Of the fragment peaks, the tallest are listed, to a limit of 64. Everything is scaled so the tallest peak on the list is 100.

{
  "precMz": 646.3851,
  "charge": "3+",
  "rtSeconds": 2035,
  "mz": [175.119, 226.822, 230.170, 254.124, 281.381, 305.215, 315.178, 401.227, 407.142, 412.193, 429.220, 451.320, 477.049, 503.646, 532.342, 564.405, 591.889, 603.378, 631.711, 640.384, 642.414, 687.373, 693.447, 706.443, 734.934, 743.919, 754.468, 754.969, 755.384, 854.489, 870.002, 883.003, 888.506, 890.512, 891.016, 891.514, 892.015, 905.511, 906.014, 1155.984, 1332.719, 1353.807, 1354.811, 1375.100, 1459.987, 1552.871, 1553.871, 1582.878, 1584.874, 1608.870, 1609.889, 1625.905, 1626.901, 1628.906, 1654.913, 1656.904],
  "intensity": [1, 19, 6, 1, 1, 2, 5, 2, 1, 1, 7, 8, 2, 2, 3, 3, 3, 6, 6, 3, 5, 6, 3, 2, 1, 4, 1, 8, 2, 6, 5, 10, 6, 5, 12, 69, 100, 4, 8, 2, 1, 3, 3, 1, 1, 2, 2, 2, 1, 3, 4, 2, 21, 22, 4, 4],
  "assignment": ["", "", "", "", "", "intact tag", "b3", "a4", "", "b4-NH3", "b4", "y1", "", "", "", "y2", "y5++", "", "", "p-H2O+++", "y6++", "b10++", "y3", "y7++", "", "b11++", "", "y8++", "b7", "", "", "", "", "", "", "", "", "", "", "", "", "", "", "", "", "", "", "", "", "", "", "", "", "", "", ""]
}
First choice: TGRNPQTGK[TMTpro]EIK[TMTpro] [90%]
PTMs: a TMTpro tag on K9 and a TMTpro tag on K12; Chemical formula: C71[13C]14H147N21[15N]4O25; Calculated mass: 1936.1351 Da; Mass error: -0.8 ppm; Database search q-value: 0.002; Neutral mass: 1936.133 Da; Order not shown by the fragments: T1-R3, G8-K9

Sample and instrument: Enzymatic digestion was performed using trypsin. The mass spectrometer was Orbitrap Fusion Lumos.